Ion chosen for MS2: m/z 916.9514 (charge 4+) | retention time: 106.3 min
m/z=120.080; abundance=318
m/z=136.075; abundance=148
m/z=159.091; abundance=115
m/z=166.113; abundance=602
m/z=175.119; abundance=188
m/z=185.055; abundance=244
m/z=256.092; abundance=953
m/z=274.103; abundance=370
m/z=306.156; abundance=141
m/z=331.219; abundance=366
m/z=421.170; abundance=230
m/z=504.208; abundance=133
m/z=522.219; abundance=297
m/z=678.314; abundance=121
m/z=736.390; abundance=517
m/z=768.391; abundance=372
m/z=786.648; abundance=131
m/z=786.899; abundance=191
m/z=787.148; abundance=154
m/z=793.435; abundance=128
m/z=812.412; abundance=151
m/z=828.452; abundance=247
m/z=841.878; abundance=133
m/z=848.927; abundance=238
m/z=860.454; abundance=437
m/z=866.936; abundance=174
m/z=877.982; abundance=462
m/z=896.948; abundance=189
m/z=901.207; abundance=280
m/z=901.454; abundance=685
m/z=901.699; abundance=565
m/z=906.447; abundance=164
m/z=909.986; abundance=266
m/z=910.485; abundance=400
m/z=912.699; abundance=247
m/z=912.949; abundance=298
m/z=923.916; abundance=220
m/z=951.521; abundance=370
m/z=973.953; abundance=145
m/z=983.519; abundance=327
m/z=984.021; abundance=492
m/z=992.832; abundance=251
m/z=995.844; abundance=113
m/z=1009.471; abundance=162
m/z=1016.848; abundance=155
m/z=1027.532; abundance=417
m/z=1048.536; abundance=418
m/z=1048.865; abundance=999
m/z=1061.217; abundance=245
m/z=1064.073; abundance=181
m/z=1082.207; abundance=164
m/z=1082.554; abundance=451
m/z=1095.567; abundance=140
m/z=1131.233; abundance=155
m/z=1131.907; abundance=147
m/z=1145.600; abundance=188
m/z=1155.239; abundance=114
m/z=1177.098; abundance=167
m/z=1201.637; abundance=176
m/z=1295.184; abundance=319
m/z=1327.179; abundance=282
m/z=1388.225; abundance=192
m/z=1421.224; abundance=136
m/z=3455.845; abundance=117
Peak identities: y1 (175.119), y2 (331.219), y2^2 (166.113), y6 (793.435), y13^2 (768.391), y15^2 (860.454), y16^2 (909.986), y17^2 (983.519), y19^2 (1095.567), y20^2 (1177.098), y26^3 (1048.536), y27^3 (1082.207), y28^3 (1131.233), b3 (274.103), b4 (421.170), b5 (522.219), b15^2 (923.916), y13-CH4SO^2 (736.390), y15-CH4SO^2 (828.452), y16-CH4SO^2 (877.982), y17-CH4SO^2 (951.521), b2-H2O (185.055), b3-H2O (256.092), b5-H2O (504.208), parent-NH3^4 (912.699), int(PAH) (306.156), int(PAHWW) (678.314), immonium F (120.080), immonium Y (136.075), immonium W (159.091), y16^2 M+1 (910.485), parent-NH3^4 M+1 (912.949), y17^2 M+1 (984.021), y26^3 M+1 (1048.865)
Likeliest peptide: DSAFTPAHWWLYSHFVALPVGWGM(+15.99)VAIYDRR (probable, 90%)
Modifications: oxidation on M24
Elemental formula: C175H242N44O42S
Bond coverage: 12 of 30
Neutral mass: 3663.776 Da
Residues the ladder does not order: D1-A3, P6-L11, S13-H14, A17-L18, P19-V25, A26-D29

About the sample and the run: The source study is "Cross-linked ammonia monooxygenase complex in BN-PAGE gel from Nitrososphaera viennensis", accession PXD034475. This sample is of Nitrososphaera viennensis EN76 origin. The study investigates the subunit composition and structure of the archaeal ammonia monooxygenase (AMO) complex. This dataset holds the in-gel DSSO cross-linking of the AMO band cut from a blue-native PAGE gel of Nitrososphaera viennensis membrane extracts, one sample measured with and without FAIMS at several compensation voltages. Recorded for this sample: strain: EN76; material: membrane protein complex (ammonia monooxygenase band); treatment: DSSO cross-linking; medium: freshwater medium with ammonium chloride and pyruvate, continuous culture; extract: DDM membrane extract, BN-PAGE band 7. Enzyme used for proteolysis: trypsin. MS instrument: Q Exactive HF | fragmentation: HCD.